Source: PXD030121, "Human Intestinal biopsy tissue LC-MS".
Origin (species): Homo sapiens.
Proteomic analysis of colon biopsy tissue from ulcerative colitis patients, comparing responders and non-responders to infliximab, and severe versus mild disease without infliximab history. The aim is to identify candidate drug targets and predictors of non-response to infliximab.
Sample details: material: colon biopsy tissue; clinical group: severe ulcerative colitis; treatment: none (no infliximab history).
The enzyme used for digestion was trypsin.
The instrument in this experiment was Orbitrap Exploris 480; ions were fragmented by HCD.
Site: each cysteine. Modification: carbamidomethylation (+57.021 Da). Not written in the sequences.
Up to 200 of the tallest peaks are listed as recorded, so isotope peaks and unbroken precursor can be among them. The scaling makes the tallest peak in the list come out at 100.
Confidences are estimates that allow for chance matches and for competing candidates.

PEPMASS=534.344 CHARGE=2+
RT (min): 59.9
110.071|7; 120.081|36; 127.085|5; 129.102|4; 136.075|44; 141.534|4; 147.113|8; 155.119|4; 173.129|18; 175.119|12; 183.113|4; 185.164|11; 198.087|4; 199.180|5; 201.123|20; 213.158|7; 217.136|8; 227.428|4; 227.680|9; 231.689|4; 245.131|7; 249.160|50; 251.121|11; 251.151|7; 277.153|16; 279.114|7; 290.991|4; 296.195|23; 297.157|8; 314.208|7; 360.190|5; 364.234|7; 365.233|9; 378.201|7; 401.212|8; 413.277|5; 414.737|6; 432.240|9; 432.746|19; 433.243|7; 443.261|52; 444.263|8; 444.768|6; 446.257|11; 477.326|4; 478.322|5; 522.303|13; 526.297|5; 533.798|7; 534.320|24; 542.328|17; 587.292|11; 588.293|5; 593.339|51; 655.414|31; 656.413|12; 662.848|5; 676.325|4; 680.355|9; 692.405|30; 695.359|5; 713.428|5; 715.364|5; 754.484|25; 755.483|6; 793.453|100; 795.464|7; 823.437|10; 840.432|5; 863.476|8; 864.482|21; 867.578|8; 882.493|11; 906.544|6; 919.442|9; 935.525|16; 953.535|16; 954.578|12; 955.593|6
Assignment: LSLVLVPAQK
P(correct): 0.99
Other candidates: none close
Modifications: none; Chemical formula: C50H90N12O13; Backbone bonds with an ion: 6 of 9; Protein: CUB domain-containing protein 1 (CDCP1, Q9H5V8); Protein positions: 457-466; Organism: Homo sapiens; Precursor neutral mass: 1066.673 Da; Stretches of unproven order: L1-S2, P7-Q9
Annotation: 443.261 = y4; 655.414 = y6; 754.484 = y7; 296.195 = b3-H2O; 201.123 = b2; 173.129 = a2; 542.328 = y5; 656.413 = y6 iso1; 444.263 = y4 iso1; 147.113 = y1; 297.157 = int(PAQ); 314.208 = b3; 755.483 = y7 iso1; 413.277 = b4; 183.113 = b2-H2O; 129.102 = y1-H2O